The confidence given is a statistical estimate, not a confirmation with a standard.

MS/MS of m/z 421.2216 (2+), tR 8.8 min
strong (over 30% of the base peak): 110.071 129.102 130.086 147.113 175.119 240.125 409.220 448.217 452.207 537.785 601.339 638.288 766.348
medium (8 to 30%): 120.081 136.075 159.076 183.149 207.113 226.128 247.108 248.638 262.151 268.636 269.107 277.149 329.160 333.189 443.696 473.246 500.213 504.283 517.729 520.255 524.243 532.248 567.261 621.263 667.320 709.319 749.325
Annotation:
- y1+ +R, 175.12
- y4+ +MVD, 520.26
- y5++ +H, 329.16
- b6+, 667.32
- imm H, 110.07
Rank 1: IAHMVDR (probable, 90%)
Monoisotopic mass: 840.4276 Da; Share of listed intensity explained: 14%; Cleavages seen: 3 of 6; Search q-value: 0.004; Protein match: DNA 3'-5' helicase (Amuc_0971, B2UQR8); Residues: 43-49; Taxon: Akkermansia muciniphila; Neutral mass: 840.429 Da; Order not fixed by the main ion series: I1-A2, M4-D6
Probably co-isolated: KVMHGANDFSR, charge 3, m/z 421.21; its peaks: y2+ 262.15, y3+ 409.22, y4+ 524.24, y5+ 638.29, y7+ 766.35

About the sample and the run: The sample was obtained from Akkermansia muciniphila ATCC BAA-835. Sample conditions: strain: MucT (ATCC BAA-835); material: cells; medium: basal medium; treatment: vehicle control; time: 12 h. Proteolysis: trypsin. Instrument: Orbitrap Exploris 480 (fragmentation by HCD).